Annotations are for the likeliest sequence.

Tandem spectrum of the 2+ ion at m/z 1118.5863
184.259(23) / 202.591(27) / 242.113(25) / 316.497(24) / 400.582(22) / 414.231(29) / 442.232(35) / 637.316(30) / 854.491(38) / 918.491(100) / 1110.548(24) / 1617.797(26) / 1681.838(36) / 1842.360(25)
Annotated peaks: 242.113 -> int(PSG), 414.231 -> a(5), 442.232 -> b(5), 637.316 -> y(5), 918.491 -> y(8), 1681.838 -> y(15)
Candidate: SPSGLLSATQFTQPALTLM[Oxidation]EK [60%]
Precursor neutral mass: 2235.158 Da

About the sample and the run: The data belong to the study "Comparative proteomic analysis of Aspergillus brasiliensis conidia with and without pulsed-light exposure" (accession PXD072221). The material is from Aspergillus brasiliensis CBS 101740. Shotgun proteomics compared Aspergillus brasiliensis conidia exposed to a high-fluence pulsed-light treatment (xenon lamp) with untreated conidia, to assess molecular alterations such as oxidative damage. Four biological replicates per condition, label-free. Recorded for this sample: strain: CBS 101740; material: conidia; treatment: untreated control; dose: 0 J/cm2. Cleavage enzyme: trypsin. The spectra were recorded on Q Exactive HF.